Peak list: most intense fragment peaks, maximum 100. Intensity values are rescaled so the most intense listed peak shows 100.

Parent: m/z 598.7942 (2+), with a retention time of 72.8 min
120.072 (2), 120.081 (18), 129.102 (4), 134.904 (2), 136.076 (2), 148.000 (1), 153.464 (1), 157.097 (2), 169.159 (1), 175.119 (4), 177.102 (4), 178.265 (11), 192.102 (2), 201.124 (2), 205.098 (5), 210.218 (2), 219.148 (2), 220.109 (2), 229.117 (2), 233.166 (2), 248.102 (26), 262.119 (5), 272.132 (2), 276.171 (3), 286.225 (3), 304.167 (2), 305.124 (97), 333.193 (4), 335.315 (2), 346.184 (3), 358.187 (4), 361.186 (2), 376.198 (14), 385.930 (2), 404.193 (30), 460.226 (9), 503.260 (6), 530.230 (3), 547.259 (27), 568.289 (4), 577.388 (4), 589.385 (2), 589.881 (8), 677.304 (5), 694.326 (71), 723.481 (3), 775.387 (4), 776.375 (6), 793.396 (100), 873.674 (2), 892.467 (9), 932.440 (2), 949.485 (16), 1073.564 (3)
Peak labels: 120.081 is imm(F), 129.102 is internal-GV-CO, 157.097 is internal-GV, 175.119 is y1, 177.102 is internal-FG-CO, 205.098 is internal-FG, 220.109 is a2, 248.102 is b2, 272.132 is y2-NH3, 304.167 is internal-FGV, 305.124 is b3, 346.184 is y3, 376.198 is a4, 404.193 is b4, 460.226 is y4, 503.260 is b5, 530.230 is y5-NH3, 547.259 is y5, 677.304 is y6-NH3, 694.326 is y6, 775.387 is y7-H2O, 776.375 is y7-NH3, 793.396 is y7, 892.467 is y8, 949.485 is y9
Likeliest peptide: (carb)-GFGVVFSNGNR (0.90)
Modifications: carbamylation on the N-terminus; Formula: C52H77N17O16; Theoretical neutral mass: 1195.5734 Da; Bond coverage: 8 of 10; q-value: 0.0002; From protein: Cytochrome P450 2C29 (Cyp2c29, Q64458); Protein positions: 109-119; Order not shown by the fragments: G1-F2, G9-N10

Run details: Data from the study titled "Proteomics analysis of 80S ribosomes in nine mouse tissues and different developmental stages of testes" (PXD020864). The sample was obtained from Mus musculus. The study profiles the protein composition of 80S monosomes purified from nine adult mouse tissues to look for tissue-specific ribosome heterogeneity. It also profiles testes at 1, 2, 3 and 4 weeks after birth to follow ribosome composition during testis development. Sample details: material: liver; time: adult; extract: 80S ribosome (monosome) proteins. Peptides were produced with trypsin as the protease. Spectra were recorded on Orbitrap Fusion Lumos using HCD fragmentation.